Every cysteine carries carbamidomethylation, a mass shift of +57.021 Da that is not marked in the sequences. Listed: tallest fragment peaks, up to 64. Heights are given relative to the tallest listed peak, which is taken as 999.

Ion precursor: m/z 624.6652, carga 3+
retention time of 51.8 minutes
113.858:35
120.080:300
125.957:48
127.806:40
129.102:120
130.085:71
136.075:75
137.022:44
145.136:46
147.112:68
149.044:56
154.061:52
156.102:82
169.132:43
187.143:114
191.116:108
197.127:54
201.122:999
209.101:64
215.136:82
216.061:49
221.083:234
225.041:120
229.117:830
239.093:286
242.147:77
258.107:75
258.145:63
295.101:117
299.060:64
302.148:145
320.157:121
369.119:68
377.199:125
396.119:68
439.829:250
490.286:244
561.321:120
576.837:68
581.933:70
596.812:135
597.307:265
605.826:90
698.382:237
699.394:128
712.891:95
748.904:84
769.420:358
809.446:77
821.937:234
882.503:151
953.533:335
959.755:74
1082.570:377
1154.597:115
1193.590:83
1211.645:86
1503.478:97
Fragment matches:
ion	m/z
imm(F)	120.080
y1-H2O	129.102
y1-NH3	130.085
y1	147.112
int TL-CO	187.143
int TL-H2O	197.127
a2	201.122
int AH	209.101
int TL	215.136
b2	229.117
int LQ	242.147
int QE	258.107
y2-H2O	258.145
int FAT-H2O	302.148
int FAT	320.157
y3	377.199
y4	490.286
y5	561.321
y11-H2O++	596.812
y11-NH3++	597.307
y11++	605.826
y6	698.382
y13++	712.891
y7	769.420
y15++	821.937
y8	882.503
y9	953.533
y10	1082.570
y11-NH3	1193.590
Peptide call: VEFATLQEALAHALTEK selected as M+1, 0.90
Modifications: none; Molecular formula: C84H135N21O27; Share of listed intensity explained: 69%; Backbone bonds with an ion: 12 of 16; From protein: Nuclear mitotic apparatus protein 1 (NUMA1, Q14980); Location: 1043-1059; Species: Homo sapiens

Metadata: The sample was prepared from Homo sapiens. Proteins were proteolysed with trypsin. Peptides were fragmented with HCD.